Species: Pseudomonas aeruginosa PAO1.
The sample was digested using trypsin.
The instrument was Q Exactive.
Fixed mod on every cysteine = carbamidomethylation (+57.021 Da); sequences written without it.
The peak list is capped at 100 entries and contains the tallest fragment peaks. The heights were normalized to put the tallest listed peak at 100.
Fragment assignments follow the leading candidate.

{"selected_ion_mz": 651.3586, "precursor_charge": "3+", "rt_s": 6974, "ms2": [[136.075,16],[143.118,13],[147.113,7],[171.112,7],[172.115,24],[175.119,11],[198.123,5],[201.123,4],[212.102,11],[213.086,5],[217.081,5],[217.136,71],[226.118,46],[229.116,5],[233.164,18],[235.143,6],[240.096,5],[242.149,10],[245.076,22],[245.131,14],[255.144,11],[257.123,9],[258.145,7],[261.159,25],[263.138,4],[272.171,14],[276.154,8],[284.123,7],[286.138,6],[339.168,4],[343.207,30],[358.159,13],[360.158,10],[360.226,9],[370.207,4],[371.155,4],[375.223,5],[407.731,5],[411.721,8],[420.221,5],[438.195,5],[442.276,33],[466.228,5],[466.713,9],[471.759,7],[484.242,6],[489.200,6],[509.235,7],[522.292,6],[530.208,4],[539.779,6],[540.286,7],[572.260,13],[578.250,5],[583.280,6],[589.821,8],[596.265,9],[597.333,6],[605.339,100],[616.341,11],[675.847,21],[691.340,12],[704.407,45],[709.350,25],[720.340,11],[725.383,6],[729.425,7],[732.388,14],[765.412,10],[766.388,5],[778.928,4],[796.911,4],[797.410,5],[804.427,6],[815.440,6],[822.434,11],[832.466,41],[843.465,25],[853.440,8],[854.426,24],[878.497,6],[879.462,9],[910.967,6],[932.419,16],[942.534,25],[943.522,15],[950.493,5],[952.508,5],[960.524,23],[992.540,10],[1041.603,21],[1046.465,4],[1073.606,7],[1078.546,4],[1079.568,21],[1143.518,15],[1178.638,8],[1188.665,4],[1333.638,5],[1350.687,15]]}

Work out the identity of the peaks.
605.339  y5
704.407  y6
832.466  y7
442.276  y4
343.207  y3
960.524  y8
136.075  immonium Y
272.171  y2
143.118  a2
255.144  y2-17
175.119  y1
992.540  b10
879.462  b9
596.265  internal PQPDAS
171.112  b2
1073.606  y9
284.123  internal PDA
509.235  internal PQPDA
484.242  internal PDASL
815.440  y7-17
438.195  internal PQPD
370.207  internal LQQ
371.155  internal PDAS
778.928  y14^2

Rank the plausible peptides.
GLPQPDASLLQQVYVAPR - confident
Apparently also in the isolation window: MLDEIGDVSNIDKFVEK [z=3] - y1 147.113, b2 245.131, y2 276.154, b3 360.158, y3 375.223, b4 489.200, y4 522.292, y6 765.412, y7 878.497, y9 1079.568, y10 1178.638, y12 1350.687